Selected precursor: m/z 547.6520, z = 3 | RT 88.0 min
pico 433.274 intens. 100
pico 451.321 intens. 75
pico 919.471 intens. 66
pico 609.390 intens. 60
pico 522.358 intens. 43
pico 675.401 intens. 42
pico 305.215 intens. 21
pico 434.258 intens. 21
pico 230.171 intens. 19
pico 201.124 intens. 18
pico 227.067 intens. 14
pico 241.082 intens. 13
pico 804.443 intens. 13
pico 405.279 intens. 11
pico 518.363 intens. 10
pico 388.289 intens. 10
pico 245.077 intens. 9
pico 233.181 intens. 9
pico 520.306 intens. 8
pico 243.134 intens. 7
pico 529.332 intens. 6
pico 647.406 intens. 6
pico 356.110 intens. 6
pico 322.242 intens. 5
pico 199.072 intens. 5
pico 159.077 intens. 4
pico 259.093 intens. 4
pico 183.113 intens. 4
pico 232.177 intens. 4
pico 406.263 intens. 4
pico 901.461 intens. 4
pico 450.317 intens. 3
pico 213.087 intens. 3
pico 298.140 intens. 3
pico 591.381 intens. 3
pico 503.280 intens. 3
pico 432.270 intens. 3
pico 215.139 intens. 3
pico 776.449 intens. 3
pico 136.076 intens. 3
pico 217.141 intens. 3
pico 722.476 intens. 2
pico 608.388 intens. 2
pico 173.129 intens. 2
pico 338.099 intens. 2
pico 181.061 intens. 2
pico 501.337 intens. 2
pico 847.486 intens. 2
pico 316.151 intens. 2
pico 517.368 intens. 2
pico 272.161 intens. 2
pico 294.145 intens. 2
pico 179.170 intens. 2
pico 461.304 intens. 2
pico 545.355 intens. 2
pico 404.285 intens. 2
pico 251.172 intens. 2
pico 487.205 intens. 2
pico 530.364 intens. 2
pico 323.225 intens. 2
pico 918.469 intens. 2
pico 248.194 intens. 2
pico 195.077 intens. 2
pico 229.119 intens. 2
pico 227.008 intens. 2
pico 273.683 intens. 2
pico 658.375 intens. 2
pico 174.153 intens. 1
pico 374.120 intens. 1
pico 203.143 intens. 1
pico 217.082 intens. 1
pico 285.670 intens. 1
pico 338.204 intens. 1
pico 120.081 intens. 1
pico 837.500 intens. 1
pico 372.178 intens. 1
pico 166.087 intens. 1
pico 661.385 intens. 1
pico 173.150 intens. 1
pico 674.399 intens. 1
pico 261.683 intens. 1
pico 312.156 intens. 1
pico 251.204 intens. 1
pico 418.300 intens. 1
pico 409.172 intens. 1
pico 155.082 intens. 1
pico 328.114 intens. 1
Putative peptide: (tmtpro)-QLEEDISAK(tmtpro) 0.99
Modified residues: a TMTpro tag on the N-terminus and a TMTpro tag on K9
Error: +3.9 ppm
Observed mass: 1639.934 Da
Order not fixed by the main ion series: L2-E3
Peak labels: 159.077: internal SA | 173.129: internal IS-CO | 183.113: internal IS-H2O | 201.124: internal IS | 215.139: internal LE-CO | 217.082: internal ED-CO | 227.067: internal ED-H2O | 229.119: internal DI | 241.082: internal EE-H2O | 243.134: internal LE | 245.077: internal ED | 259.093: internal EE | 261.683: y2^2+ | 272.161: internal ISA | 298.140: internal DIS-H2O | 305.215: whole tag | 316.151: internal DIS | 356.110: internal EED-H2O | 372.178: internal LEE | 374.120: internal EED | 405.279: a1 | 433.274: b1 | 451.321: y1 | 487.205: internal LEED | 518.363: a2 | 522.358: y2 | 529.332: b2-NH3 | 591.381: y3-H2O | 609.390: y3 | 647.406: a3 | 658.375: b3-NH3 | 675.401: b3 | 722.476: y4 | 776.449: a4 | 804.443: b4 | 837.500: y5 | 901.461: b5-H2O | 919.471: b5

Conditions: Sample origin: Rattus norvegicus. Experimental condition: material: whole brain. Cleavage enzyme: trypsin. For these measurements the instrument was Orbitrap Fusion and fragmentation was done by HCD.